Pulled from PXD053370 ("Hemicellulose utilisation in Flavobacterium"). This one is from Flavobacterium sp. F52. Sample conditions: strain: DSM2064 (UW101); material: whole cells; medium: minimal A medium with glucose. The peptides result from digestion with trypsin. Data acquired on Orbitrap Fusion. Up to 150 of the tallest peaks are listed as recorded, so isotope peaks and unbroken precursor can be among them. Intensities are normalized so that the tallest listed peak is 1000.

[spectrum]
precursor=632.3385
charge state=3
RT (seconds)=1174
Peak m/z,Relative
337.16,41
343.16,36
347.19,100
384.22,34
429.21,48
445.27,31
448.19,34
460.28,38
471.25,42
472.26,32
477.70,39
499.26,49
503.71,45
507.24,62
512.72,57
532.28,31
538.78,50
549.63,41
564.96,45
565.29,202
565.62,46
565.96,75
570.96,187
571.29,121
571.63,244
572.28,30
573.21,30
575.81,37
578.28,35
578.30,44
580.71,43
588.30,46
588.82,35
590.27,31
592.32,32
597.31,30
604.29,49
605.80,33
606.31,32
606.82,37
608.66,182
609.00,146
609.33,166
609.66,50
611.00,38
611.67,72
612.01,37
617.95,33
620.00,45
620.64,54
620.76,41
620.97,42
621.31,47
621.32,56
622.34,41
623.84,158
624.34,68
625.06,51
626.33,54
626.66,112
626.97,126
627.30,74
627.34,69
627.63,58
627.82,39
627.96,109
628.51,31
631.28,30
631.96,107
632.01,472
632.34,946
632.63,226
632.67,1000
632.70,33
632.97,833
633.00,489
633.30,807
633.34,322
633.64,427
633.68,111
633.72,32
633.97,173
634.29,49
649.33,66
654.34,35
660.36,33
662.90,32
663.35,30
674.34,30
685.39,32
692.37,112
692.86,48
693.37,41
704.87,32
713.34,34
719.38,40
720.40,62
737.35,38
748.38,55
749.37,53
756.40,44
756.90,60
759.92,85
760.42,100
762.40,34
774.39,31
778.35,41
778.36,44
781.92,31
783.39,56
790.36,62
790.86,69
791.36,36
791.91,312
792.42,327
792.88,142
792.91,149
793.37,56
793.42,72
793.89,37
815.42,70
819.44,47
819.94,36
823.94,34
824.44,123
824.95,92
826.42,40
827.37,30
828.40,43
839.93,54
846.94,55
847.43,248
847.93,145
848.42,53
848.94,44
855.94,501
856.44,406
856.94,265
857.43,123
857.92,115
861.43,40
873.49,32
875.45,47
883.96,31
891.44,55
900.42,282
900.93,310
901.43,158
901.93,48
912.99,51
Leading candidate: ALQAQHPDKSVM(ox)LIAEK
Match probability: 0.99
PTMs: oxidation on M12
Formula: C82H139N23O26S
Precursor error: -2.4 ppm
Share of listed intensity explained: 46%
Bonds covered: 11 of 16
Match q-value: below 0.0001
Order not shown by the fragments: P7-D8, K9-S10, M12-L13, A15-K17
What each peak is: int. AQH 337.16 | y3 347.19 | b4 384.22 | y4 460.28 | b10^2 538.78 | y15^3 570.96 | y15^3 M+1 571.29 | y15^3 M+2 571.63 | y16^3 608.66 | y16^3 M+1 609.00 | prec-CH4SO^3 611.00 | y11^2 623.84 | y11^2 M+1 624.34 | prec-H2O^3 626.33 | prec-NH3^3 626.66 | prec^3 632.34 | prec^3 M+1 632.67 | prec^3 M+2 633.00 | prec^3 M+3 633.34 | b6 649.33 | y12-CH4SO^2 660.36 | y12^2 692.37 | y6 720.40 | y13^2 756.40 | y13^2 M+1 756.90 | y14-CH4SO^2 759.92 | y14-CH4SO^2 M+1 760.42 | y14-NH3^2 783.39 | y14^2 791.91 | y14^2 M+1 792.42 | y14^2 M+2 792.91 | y14^2 M+3 793.42 | y15-CH4SO^2 823.94 | y15-H2O^2 846.94 | y15-NH3^2 847.43 | y15-NH3^2 M+1 847.93 | y15^2 855.94 | y15^2 M+1 856.44 | y15^2 M+2 856.94 | b8 861.43